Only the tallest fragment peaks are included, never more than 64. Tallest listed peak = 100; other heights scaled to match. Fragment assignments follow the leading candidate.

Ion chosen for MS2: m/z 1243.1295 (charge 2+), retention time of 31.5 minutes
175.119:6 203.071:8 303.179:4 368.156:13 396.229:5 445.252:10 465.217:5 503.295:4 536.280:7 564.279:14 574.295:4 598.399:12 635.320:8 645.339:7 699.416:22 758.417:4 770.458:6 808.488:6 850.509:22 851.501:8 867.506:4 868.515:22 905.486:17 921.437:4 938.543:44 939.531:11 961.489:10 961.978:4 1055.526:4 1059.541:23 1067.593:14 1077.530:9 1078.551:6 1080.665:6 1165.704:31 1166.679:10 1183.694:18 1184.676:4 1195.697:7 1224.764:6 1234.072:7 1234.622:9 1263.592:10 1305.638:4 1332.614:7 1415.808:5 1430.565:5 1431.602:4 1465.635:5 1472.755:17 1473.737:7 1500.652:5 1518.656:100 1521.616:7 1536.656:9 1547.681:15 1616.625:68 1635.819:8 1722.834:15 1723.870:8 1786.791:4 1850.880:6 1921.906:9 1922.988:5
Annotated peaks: y1 (175.119), y2 (303.179), y4 (503.295), y6 (699.416), y7 (770.458), y9 (938.543), y10 (1067.593), y11 (1195.697), y15 (1635.819), y18 2+ (961.489), y20 2+ (1059.541), b3 (368.156), b4 (465.217), b5 (564.279), b6 (635.320), p-NH3 2+ (1234.622)
First choice: (pyro)-QQQPVAQSYGGYKEPAAPVSIQR - secure
Mods: cyclisation to pyroglutamate on the N-terminus
Calculated mass: 2484.2397 Da
Matched intensity: 26%
Backbone bonds with an ion: 13 of 22
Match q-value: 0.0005
Taxon: Homo sapiens
Neutral mass: 2484.244 Da
Residues whose order the peaks leave open: Q1-Q3, Q7-S8, Y9-Y12, P15-A16, P18-V19, S20-I21

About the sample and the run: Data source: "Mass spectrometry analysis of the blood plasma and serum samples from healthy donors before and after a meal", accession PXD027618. The sample was sourced from Homo sapiens. Sample conditions: material: blood serum; clinical group: healthy; extract: endogenous peptides (below 10 kDa ultrafiltrate, C18 desalted). No digest: the peptides were measured without adding a protease. MS used: Q Exactive HF.